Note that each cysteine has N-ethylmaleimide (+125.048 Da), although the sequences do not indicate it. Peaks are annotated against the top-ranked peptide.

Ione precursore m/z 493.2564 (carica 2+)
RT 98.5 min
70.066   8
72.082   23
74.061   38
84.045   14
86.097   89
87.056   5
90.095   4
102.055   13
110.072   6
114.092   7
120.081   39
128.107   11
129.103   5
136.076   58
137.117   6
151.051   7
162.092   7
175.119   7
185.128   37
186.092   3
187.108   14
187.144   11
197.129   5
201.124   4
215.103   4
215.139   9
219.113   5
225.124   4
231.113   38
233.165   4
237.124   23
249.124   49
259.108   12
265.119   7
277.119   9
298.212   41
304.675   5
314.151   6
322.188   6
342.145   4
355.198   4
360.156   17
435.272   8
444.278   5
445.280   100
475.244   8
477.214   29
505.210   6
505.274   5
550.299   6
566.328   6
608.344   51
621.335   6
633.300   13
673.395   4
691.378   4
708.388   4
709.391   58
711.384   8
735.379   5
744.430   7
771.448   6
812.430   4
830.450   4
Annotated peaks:
ion	m/z
y1	185.128
y2	298.212
y3	445.280
y4	608.344
y4 2+	304.675
y5	709.391
y5 2+	355.198
b2	277.119
y5-H2O	691.378
b2-H2O	259.108
b3-H2O	360.156
a1	102.055
a2	249.124
int(TY-CO)	237.124
int(TY)	265.119
Imm-T	74.061
Imm-E-H2O	84.045
Imm-L/I	86.097
Imm-F	120.081
Imm-Y	136.076
Possible sequences:
1. EFTYFLR[+10.0083] (99%)
Modified residues: a heavy SILAC label on R7
Precursor mass error: +3.9 ppm
Intensity explained: 66%
Backbone bonds with an ion: 5 of 6
Measured neutral mass: 984.498 Da
Stretches of unproven order: E1-F2

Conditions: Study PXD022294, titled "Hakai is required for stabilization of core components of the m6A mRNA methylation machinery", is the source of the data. In terms of species, the sample is from Drosophila melanogaster. Sample details: strain: S2R+; material: cells; silac mix: Hakai knockdown (heavy) vs lacZ control knockdown (light), forward. The digesting enzyme was trypsin. The spectra come from Q Exactive Plus, and fragmentation was by HCD.